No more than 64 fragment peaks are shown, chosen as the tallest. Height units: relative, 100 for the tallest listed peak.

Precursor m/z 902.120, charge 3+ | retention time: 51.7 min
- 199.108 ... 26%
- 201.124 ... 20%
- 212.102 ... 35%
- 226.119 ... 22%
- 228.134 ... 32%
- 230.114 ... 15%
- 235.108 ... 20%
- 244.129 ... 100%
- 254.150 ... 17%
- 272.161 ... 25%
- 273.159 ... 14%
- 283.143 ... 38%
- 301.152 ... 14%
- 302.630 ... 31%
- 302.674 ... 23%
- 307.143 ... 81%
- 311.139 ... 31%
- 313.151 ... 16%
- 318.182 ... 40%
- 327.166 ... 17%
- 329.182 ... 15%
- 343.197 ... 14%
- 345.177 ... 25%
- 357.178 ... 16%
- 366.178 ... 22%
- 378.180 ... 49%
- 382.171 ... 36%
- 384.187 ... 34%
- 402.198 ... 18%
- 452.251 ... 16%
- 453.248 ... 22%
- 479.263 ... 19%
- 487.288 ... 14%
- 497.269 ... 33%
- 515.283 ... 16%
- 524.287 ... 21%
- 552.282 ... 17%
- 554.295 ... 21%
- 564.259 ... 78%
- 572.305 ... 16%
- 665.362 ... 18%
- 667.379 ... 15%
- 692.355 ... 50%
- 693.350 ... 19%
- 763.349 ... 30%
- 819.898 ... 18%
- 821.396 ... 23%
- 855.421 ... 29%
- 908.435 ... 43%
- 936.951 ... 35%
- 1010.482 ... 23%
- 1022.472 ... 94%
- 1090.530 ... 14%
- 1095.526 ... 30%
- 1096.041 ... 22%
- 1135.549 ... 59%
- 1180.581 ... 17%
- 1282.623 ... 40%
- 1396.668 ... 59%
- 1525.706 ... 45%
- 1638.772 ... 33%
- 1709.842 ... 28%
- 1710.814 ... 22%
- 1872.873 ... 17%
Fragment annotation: y2 +C(+57.02)K 307.143 | y3 +A 378.180 | y4 +W 564.259 | y5 +K 692.355 | y6 +E 821.396 | y7 +S 908.435 | y8 +N 1022.472 | y9 +I 1135.549 | y10 +F 1282.623 | y11 +N 1396.668 | y12 +E 1525.706 | y12++ 763.349 | y13++ +L 819.898 | y14 +A 1709.842 | y14++ 855.421 | y15 +Y 1872.873 | y15++ 936.951 | y16++ +F 1010.482 | y18++ +GL 1095.526 | y20++ +GL 1180.581 | b3 +TAA 244.129 | b4 +T 345.177 | b5 +G 402.198 | b6 +L 515.283 | b7 +G 572.305 | b3-H2O 226.119 | b4-H2O 327.166 | b5-H2O 384.187 | b6-H2O 497.269 | b7-H2O 554.295 | b8-H2O 667.379 | a6 487.288 | int ATG-H2O 212.102 | int IN 228.134 | int ATG 230.114 | int YA 235.108 | int TGL-H2O 254.150 | int TGL 272.161 | int FY-CO 283.143 | int AATG 301.152 | int FY 311.139 | int GLF 318.182 | int TGLG 329.182 | int ATGL 343.197 | int LEN 357.178
Likeliest peptide: TAATGLGLFYALENFINSEKWAC(+57.02)K 99%
Calculated mass: 2703.3367 Da | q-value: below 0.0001 | Protein match: Glutamate dehydrogenase (A0A068Y8H1) | Location: 235-258 | Organism: Echinococcus multilocularis | Neutral mass: 2703.338 Da | Residues whose order the peaks leave open: T1-A3, C23-K24

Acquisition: The analysed material came from Echinococcus multilocularis. Conditions of this sample: material: metacestode vesicle tissue; method: nanoLC C18, Q Exactive, data-dependent label-free. Enzyme used for proteolysis: trypsin. Frag. method: HCD.